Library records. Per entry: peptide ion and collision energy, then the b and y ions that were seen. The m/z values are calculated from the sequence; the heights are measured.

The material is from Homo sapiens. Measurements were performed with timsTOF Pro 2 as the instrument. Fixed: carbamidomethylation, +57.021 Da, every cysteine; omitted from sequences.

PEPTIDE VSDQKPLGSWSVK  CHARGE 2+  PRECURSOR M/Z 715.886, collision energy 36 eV
302.135 53 b3
333.213 65 y3
430.193 100 b4
519.293 51 y4
558.288 50 b5
663.346 92 y6
768.425 50 b7
776.430 77 y7
825.446 31 b8
873.483 46 y8
912.479 32 b9
1001.578 21 y9
1244.663 41 y11
1284.658 42 b12

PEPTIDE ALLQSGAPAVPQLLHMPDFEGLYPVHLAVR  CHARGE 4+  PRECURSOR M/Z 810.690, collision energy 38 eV
298.213 37 b3
345.224 67 y3
426.271 45 b4
458.309 59 y4
595.367 23 y5
641.362 66 b7
791.489 89 y7
806.928 100 y14++
908.520 51 b10
1166.617 80 y20++
1216.151 73 y21++
1300.196 43 y23++
1612.848 70 y14

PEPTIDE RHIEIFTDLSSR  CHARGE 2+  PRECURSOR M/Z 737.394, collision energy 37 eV
462.267 50 y4
536.294 70 b4
678.342 47 y6
897.494 100 b7
1012.521 68 b8
1125.605 90 b9
1317.680 66 y11

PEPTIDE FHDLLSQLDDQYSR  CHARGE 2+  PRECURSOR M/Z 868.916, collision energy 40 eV
285.135 61 b2
400.162 65 b3
425.214 100 y3
513.246 40 b4
553.273 45 y4
626.330 98 b5
668.300 66 y5
713.362 40 b6
783.327 78 y6
841.420 60 b7
954.504 90 b8
1024.469 68 y8
1069.531 14 b9
1111.501 60 y9
1184.558 70 b10
1224.585 51 y10
1337.670 81 y11
1452.697 29 y12